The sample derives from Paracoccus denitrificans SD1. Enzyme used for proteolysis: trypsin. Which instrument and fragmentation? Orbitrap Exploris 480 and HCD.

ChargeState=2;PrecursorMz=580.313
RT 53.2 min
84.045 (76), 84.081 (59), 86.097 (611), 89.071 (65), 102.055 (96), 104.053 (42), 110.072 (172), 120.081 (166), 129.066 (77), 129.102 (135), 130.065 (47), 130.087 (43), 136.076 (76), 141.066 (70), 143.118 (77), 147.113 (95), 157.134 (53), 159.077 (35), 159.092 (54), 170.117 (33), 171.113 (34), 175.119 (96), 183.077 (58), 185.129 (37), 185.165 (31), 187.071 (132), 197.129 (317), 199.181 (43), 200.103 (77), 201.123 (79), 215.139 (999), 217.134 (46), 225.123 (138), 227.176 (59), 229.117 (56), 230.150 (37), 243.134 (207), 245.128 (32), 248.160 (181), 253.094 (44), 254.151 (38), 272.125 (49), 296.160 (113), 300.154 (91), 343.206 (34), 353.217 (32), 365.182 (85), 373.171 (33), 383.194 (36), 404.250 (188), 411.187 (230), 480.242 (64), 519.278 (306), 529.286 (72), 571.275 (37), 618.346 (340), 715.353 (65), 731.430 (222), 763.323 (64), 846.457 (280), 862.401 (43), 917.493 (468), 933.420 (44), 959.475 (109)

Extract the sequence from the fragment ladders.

The precursor sits at m/z 580.313 with charge 2+, so the neutral mass is 1158.611 Da.

For the y series, read from the C-terminus and start from water plus a proton (19.018):
y1 147.113: +128.095 = K
y2 248.160: +101.047 = T
y 404.250: +156.090 = a gap that fits R, or G + V (order open)
y 519.278: +115.028 = D
y 618.346: +99.068 = V
y 731.430: +113.084 = L/I
y 846.457: +115.027 = D
y 917.493: +71.036 = A
Intact peptide (MH+) less the final y ion: 242.13 = a gap that fits E + L/I, or K + N (order open)

Reading, N- to C-terminus: <242.13>ADLVD<156.090>TK (unresolved stretches are given as masses). Read L as L or I.

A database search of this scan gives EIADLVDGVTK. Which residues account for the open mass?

The gap of 242.13 is EI, calculated 242.127.
The gap of 156.090 is GV, calculated 156.090.
Calculated mass 1158.613 Da; observed 1158.611 Da.

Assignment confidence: 99%
Peaks accounted for: 147.11: y1, 248.16: y2, 404.25: y4, 519.28: y5, 618.35: y6, 731.43: y7, 846.46: y8, 917.49: y9, 243.13: b2, 129.10: y1-H2O, 130.09: y1-NH3, 230.15: y2-H2O, 225.12: b2-H2O, 296.16: b3-H2O, 411.19: b4-H2O, 102.06: a1, 215.14: a2, 157.13: internal-IA-CO, 159.08: internal-AD-CO, 185.13: internal-IA, 187.07: internal-AD, 201.12: internal-VT, 229.12: internal-DL, 272.13: internal-VDG, 300.15: internal-IAD, 373.17: internal-DGVT, 84.05: imm. E-H2O, 84.08: imm. K-NH3, 86.10: imm. L/I